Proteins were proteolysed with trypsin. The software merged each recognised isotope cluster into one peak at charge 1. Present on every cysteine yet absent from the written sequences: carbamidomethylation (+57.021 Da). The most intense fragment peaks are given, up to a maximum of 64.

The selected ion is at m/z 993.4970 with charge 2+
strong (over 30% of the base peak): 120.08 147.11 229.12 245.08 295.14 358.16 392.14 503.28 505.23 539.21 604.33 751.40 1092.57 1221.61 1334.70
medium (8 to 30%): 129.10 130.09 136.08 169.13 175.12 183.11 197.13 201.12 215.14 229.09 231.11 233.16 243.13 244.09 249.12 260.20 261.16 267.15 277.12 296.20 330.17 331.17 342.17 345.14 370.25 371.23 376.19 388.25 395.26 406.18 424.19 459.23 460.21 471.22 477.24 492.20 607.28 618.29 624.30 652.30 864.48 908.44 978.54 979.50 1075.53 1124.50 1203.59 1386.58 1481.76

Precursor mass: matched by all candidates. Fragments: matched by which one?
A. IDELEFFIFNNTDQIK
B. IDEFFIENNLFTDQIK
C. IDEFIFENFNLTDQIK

Choice B (IDEFFIENNLFTDQIK).

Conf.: secure
What each peak is:
immonium F: 120.08
y1-H2O+: 129.10
y1-NH3+: 130.09
y1+: 147.11
a2+: 201.12
internal IE-CO: 215.14
internal NN: 229.09
b2+: 229.12
internal FT-H2O: 231.11
internal FI-CO: 233.16
internal IE: 243.13
internal EN: 244.09
internal DE: 245.08
internal FT: 249.12
y2+: 260.20
internal FI: 261.16
internal FF-CO: 267.15
internal EF: 277.12
internal FF: 295.14
a3+: 330.17
internal TDQ: 345.14
b3+: 358.16
y3-H2O+: 370.25
y3-NH3+: 371.23
y3+: 388.25
internal DEF: 392.14
internal EFF-H2O: 406.18
internal EFF: 424.19
internal IENN: 471.22
a4+: 477.24
y4+: 503.28
b4+: 505.23
internal DEFF: 539.21
y5+: 604.33
a5+: 624.30
b5+: 652.30
y6+: 751.40
y7+: 864.48
y9+: 1092.57
y10-H2O+: 1203.59
y10+: 1221.61
y11+: 1334.70
y12+: 1481.76